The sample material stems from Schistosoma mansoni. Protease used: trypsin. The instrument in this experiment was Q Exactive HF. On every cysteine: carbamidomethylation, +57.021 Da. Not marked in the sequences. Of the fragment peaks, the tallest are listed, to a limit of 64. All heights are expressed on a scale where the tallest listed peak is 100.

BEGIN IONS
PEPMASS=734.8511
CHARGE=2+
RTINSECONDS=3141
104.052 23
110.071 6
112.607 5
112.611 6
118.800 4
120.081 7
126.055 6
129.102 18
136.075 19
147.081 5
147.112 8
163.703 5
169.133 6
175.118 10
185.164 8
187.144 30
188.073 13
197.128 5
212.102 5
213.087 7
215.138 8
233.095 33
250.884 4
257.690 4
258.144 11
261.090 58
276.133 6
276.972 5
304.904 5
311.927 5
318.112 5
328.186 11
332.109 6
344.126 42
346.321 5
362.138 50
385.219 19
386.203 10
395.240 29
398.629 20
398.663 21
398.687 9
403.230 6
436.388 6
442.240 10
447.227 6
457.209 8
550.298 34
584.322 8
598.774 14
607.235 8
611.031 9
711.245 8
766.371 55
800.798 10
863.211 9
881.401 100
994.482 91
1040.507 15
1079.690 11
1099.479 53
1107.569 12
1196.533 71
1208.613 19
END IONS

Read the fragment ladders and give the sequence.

The 2+ precursor at m/z 734.8511 corresponds to a neutral mass of 1467.688 Da.

y ions: C-terminus first, starting mass water plus a proton (19.018):
y1 147.112: +128.094 = K
y3 403.230: +256.118 = perhaps Q + Q
y4 550.298: +147.068 = F
y6 766.371: +216.073 = a gap that may be D + T, or E + S (this step gives no order)
y7 881.401: +115.030 = D
y8 994.482: +113.081 = L/I
y9 1107.569: +113.087 = L/I
y10 1208.613: +101.044 = T
Difference between MH+ and the last y ion: 260.08 = a gap that may be E + M (this step gives no order)

The b-ion series, read from the N-terminus, with a start of 1.007 (one proton):
b2 261.090: +260.083 = a gap that may be E + M (this step gives no order)
b3 362.138: +101.048 = T

Result: <gap 260.083>TLLD<gap 216.073>F<gap 256.118>K, incomplete where a mass is shown. Leu and Ile weigh the same, so both are written L.

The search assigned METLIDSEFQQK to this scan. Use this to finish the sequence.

260.083 = ME (calculated 260.083)
216.073 = SE (calculated 216.075)
256.118 = QQ (calculated 256.117)
The peptide's calculated mass is 1467.692 Da.

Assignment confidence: 99%
Ions assigned:
104.05 → immonium M
120.08 → immonium F
129.10 → y1-H2O
147.11 → y1
187.14 → int. TL-CO
197.13 → int. TL-H2O
215.14 → int. TL
233.10 → a2
258.14 → y2-NH3
261.09 → b2
276.13 → int. FQ
332.11 → int. DSE
344.13 → b3-H2O
362.14 → b3
385.22 → y3-H2O
386.20 → y3-NH3
403.23 → y3
457.21 → b4-H2O
550.30 → y4
766.37 → y6
881.40 → y7
994.48 → y8
1107.57 → y9
1208.61 → y10